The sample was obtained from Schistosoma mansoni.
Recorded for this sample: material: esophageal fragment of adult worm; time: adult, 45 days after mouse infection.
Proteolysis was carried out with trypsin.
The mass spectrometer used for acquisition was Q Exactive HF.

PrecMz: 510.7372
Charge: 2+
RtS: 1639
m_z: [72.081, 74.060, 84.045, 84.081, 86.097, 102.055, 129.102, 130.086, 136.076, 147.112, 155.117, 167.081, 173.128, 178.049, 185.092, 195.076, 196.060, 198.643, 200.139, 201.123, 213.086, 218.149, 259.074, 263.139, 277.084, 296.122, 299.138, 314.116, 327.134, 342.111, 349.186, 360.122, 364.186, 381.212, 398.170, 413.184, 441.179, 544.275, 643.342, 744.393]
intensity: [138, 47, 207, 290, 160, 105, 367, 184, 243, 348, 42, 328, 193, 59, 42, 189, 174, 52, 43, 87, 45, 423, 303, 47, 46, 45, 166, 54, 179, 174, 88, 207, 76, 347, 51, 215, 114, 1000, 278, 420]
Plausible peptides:
- EM[+15.9949]TVYYAK (very high, 99%)
PTMs: oxidation on M2
Chemical formula: C46H69N9O15S
Calculated monoisotopic mass: 1019.4634 Da
Bond coverage: 6 of 7
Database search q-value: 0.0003
Species: Schistosoma mansoni
Observed mass: 1019.460 Da
Order taken from the database: E1-M2
Peak assignments: imm. V = 72.081 | imm. T = 74.060 | imm. E-H2O = 84.045 | imm. K-NH3 = 84.081 | a1 = 102.055 | y1-H2O = 129.102 | y1-NH3 = 130.086 | imm. Y = 136.076 | y1 = 147.112 | y2-H2O = 200.139 | y2-NH3 = 201.123 | b2-CH4SO = 213.086 | y2 = 218.149 | b2-H2O = 259.074 | internal-VY = 263.139 | b2 = 277.084 | internal-YY-CO = 299.138 | internal-YY = 327.134 | b3-H2O = 360.122 | y3-NH3 = 364.186 | y3 = 381.212 | internal-YYA = 398.170 | y4 = 544.275 | y5 = 643.342 | y6 = 744.393